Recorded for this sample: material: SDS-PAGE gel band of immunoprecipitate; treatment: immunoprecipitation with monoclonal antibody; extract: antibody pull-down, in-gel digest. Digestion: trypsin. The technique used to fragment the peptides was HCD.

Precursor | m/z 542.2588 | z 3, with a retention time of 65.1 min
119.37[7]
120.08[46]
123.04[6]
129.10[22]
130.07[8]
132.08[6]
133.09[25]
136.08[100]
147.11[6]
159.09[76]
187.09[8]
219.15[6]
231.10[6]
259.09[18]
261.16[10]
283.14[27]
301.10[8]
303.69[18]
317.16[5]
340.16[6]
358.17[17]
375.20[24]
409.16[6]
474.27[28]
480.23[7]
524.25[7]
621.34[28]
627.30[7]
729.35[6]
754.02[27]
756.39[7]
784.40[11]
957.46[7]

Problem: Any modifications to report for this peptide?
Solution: Nope.

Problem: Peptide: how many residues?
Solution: Number of residues: 13.

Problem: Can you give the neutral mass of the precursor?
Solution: Mass (neutral) 1623.755 Da, computed as (m/z − 1.00728) × 3.

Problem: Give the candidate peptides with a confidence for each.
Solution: YFGGMVWYFVNNK
Confidence: almost certain, 99%

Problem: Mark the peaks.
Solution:
* 120.08 = imm(F)
* 129.10 = y1-H2O
* 136.08 = imm(Y)
* 147.11 = y1
* 159.09 = imm(W)
* 261.16 = y2
* 283.14 = a2
* 340.16 = a3
* 358.17 = y3-NH3
* 375.20 = y3
* 474.27 = y4
* 524.25 = internal-YFVN
* 621.34 = y5
* 784.40 = y6

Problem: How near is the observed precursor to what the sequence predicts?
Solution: The computed m/z is 542.2588; the error is therefore +0.1 ppm.

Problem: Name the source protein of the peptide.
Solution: Small ribosomal subunit protein mS22 (MRPS22, P82650, Homo sapiens), residues 267 to 279.

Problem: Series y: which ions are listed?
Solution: y1, y2, y3, y4, y5 and y6.